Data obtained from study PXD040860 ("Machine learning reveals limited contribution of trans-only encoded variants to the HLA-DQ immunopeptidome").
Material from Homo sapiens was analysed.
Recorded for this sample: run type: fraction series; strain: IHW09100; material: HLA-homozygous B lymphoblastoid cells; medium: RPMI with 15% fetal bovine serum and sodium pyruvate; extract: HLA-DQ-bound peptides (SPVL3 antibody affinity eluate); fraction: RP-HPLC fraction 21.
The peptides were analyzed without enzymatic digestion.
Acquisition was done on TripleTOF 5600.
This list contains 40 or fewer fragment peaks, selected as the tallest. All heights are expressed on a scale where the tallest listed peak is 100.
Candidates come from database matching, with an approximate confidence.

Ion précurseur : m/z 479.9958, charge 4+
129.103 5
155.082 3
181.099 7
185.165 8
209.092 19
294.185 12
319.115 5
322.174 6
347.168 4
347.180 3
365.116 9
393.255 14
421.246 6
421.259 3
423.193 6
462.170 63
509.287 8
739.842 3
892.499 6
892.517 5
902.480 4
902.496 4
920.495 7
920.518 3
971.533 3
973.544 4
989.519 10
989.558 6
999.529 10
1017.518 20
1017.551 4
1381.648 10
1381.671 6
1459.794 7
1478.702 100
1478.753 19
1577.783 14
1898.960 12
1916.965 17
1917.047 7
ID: MKTILSNQTVDIPENVD [probable]
Formula: C81H137N21O30S; Monoisotopic mass: 1915.9561 Da; Backbone bonds with an ion: 5 of 16; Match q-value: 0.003; Source protein: Large ribosomal subunit protein uL6 (RPL9, P32969); Position in protein: 1-17; Neutral mass: 1915.954 Da; Order not shown by the fragments: M1-T3, S6-T9, V10-E14, N15-V16
Labelled peaks: 294.19: b5(2+), 999.53: b9-18, 509.29: b9(2+), 181.10: b3(2+), 989.56: a9, 892.50: b16(2+), 347.17: y3, 1017.55: b9